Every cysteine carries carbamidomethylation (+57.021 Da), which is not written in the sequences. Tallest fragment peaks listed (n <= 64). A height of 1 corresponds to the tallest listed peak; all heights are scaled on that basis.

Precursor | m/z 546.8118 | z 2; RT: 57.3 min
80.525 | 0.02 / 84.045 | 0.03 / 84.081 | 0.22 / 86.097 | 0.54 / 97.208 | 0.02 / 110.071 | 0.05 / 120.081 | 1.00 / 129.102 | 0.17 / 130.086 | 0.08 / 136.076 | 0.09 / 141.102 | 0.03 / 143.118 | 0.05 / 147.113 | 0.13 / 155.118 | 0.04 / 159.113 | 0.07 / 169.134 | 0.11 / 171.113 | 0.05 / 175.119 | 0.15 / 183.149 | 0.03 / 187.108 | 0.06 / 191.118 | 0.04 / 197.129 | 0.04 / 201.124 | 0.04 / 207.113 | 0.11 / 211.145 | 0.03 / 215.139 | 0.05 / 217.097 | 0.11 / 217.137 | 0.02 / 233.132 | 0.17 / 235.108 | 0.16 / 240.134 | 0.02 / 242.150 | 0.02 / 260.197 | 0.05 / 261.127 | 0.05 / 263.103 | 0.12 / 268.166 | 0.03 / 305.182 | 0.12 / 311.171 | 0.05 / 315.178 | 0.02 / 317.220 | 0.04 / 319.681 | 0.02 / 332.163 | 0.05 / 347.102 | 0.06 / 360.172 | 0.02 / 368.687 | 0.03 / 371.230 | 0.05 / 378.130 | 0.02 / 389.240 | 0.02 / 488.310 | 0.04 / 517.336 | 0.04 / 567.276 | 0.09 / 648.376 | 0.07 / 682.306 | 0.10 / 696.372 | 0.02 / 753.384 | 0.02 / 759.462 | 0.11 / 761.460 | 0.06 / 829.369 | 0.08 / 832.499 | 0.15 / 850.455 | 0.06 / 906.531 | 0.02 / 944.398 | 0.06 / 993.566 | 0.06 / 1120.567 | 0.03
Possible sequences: {"M(ox)IAIMSLGIK": "high, 99%"}
PTMs: oxidation on M1; Calculated mass: 1091.6083 Da; Error: +0.7 ppm; Matched intensity: 35%; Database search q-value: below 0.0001
Peak labels: 86.097 L/I immonium, 84.081 K-NH3 immonium, 129.102 y1-H2O, 233.132 a2, 832.499 y8, 147.113 y1, 130.086 y1-NH3, 648.376 y6, 761.460 y7, 260.197 y2, 371.230 SLGI internal, 332.163 b3, 261.127 b2, 317.220 y3, 517.336 y5, 197.129 b2-CH4SO, 268.166 b3-CH4SO
Probable second peptide in the scan: FDFDFDGTK, 2+, precursor 546.24. Ions: 263.103 b2, 305.182 y3, 567.276 y5, 682.306 y6, 829.369 y7, 944.398 y8

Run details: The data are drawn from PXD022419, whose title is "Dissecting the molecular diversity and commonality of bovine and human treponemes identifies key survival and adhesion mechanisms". Sample conditions: organism: Treponema phagedenis; material: cell pellet. Peptides were generated by digestion with trypsin. Instrument = Q Exactive.